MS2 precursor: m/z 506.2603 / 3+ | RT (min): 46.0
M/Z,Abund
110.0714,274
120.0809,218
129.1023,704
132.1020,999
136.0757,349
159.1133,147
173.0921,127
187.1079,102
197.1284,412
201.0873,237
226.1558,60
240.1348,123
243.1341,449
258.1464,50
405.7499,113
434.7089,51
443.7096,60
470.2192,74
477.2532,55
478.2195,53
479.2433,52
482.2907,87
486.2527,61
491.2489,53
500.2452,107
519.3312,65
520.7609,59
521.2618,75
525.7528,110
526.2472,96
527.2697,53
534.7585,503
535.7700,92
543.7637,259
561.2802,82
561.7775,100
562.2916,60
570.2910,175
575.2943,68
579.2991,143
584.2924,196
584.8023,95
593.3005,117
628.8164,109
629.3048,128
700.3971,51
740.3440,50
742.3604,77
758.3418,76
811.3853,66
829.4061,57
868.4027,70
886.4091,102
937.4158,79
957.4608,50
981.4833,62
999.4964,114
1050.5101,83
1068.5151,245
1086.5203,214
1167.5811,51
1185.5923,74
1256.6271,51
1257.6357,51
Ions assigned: 132.10 is y1 +I, 258.15 is b2 +EK, 629.30 is b5 +AYH, 758.34 is b6 +E, 886.41 is b7 +Q, 443.71 is b7 2+, 999.50 is b8 +L, 500.25 is b8 2+, 1086.52 is b9 +S, 543.76 is b9 2+, 1185.59 is b10 +V, 593.30 is b10 2+, 1256.63 is b11 +A, 628.82 is b11 2+, 243.13 is y2-H2O, 240.13 is b2-H2O, 740.34 is b6-H2O, 868.40 is b7-H2O, 981.48 is b8-H2O, 491.25 is b8-H2O 2+, 1068.52 is b9-H2O, 534.76 is b9-H2O 2+, 1167.58 is b10-H2O, 584.29 is b10-H2O 2+, 159.11 is int(SV-CO), 173.09 is int(AE-CO), 187.11 is int(SV), 201.09 is int(AE), 110.07 is immonium H, 136.08 is immonium Y, 1257.64 is b11 13C
Putative peptide: EKAYHEQLSVAEI
Certainty: 0.99
Modifications: none
Chemical formula: C67H105N17O23
Monoisotopic mass: 1515.7569 Da
Matched intensity: 60%
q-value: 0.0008
Precursor neutral mass: 1515.759 Da
Order not fixed by the main ion series: E1-K2, A3-H5

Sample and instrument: Organisms in this study: Escherichia coli and Homo sapiens. Experimental condition: strain: A549; material: cells. Undigested sample; no protease applied. Spectra were recorded on Orbitrap Exploris 480 using HCD fragmentation.